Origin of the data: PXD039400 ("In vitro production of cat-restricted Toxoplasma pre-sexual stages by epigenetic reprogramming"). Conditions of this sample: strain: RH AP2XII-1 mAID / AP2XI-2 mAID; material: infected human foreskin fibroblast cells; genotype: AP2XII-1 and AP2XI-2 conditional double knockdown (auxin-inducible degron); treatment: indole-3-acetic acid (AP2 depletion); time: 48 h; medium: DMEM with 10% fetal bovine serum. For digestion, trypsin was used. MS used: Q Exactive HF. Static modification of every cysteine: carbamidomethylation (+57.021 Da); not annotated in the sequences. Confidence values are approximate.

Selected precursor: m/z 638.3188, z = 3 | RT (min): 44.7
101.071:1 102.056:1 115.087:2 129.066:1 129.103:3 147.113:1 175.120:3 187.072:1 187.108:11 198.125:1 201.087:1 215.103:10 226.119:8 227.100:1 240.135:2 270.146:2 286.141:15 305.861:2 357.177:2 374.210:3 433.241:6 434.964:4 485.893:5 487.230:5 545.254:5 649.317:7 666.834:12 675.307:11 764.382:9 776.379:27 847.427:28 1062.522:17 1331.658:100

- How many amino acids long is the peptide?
  19 residues.

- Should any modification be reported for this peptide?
  No, none.

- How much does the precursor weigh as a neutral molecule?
  1911.935 Da = 3 × (m/z − 1.00728).

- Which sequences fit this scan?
  DVAAPQPATSQASQQSAQK
How sure: 0.99

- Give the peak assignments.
  - y1, 147.11
- y4, 433.24
- y8, 847.43
- y10, 1062.52
- y13, 1331.66
- b2, 215.10
- b3, 286.14
- b4, 357.18
- y1-H2O, 129.10
- a2, 187.11
- int. PQ-CO, 198.13
- int. PQ, 226.12
- int. AAP, 240.14
- int. PAT, 270.15
- imm Q, 101.07

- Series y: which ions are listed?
  y1, y4, y8, y10 and y13.

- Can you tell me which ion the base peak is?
  Peak m/z 1331.658 -> y13: the last 13 residues (PATSQASQQSAQK), charge 1+.

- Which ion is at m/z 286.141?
  m/z 286.141 corresponds to b3, i.e. the first 3 residues (DVA), charge 1+.

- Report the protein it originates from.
  Transmembrane protein (TGRH88_059310, A0A7J6JTV6, Toxoplasma gondii), residues 55 to 73.